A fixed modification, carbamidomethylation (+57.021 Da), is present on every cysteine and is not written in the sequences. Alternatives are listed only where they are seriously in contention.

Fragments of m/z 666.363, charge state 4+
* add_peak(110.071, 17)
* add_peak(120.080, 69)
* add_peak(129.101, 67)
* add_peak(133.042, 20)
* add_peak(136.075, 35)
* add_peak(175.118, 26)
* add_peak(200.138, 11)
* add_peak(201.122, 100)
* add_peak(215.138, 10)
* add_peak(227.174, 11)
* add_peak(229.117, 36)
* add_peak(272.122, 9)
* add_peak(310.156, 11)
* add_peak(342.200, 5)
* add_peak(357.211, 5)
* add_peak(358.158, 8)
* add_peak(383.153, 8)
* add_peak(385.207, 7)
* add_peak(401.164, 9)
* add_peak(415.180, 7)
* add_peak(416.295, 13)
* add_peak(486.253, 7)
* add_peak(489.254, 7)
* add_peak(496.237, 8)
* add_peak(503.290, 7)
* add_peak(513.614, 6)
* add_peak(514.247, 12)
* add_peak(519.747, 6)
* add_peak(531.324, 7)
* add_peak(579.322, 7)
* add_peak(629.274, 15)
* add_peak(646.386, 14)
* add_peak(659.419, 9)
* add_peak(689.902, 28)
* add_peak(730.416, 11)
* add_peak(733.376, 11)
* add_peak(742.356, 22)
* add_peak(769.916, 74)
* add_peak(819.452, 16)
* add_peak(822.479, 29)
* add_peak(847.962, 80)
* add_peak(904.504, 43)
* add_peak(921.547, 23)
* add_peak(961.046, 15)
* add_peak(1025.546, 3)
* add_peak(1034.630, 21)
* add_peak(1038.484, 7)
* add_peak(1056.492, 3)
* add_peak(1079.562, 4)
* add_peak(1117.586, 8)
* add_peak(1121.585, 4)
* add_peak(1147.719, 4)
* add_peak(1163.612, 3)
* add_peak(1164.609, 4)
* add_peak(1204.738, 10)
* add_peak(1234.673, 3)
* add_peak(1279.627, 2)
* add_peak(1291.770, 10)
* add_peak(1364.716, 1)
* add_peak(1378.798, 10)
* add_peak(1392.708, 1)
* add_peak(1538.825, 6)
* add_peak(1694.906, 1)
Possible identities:
1. DLEGVDIILGVCSSGLLVYKDKLR 99%
Modifications: only the fixed ones
Formula: C118H200N30O37S
Matched intensity: 74%
Bond coverage: 21 of 23
From protein: Protein 4.1 (EPB41, P11171)
Residues: 405-428
Taxon: Homo sapiens
Observed mass: 2661.423 Da
Marked peaks: 175.118 -> y1; 416.295 -> y3; 531.324 -> y4; 659.419 -> y5; 822.479 -> y6; 921.547 -> y7; 1034.630 -> y8; 1147.719 -> y9; 1204.738 -> y10; 1291.770 -> y11; 646.386 -> y11++; 1378.798 -> y12; 689.902 -> y12++; 1538.825 -> y13; 769.916 -> y13++; 513.614 -> y13+++; 819.452 -> y14++; 1694.906 -> y15; 847.962 -> y15++; 904.504 -> y16++; 961.046 -> y17++; 229.117 -> b2; 358.158 -> b3; 415.180 -> b4; 514.247 -> b5; 629.274 -> b6; 742.356 -> b7; 1025.546 -> b10; 200.138 -> y3-NH3++; 496.237 -> b5-H2O; 201.122 -> a2; 486.253 -> a5; 227.174 -> II internal; 272.122 -> GVD internal; 342.200 -> DII internal; 357.211 -> DKL internal; 385.207 -> GVDI internal; 401.164 -> EGVD internal; 133.042 -> Imm-C(cam); 136.075 -> Imm-Y

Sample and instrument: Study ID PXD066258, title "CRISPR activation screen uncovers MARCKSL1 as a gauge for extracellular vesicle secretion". The origin of the sample is Homo sapiens. For digestion, trypsin was used. Note that fragmentation was by HCD.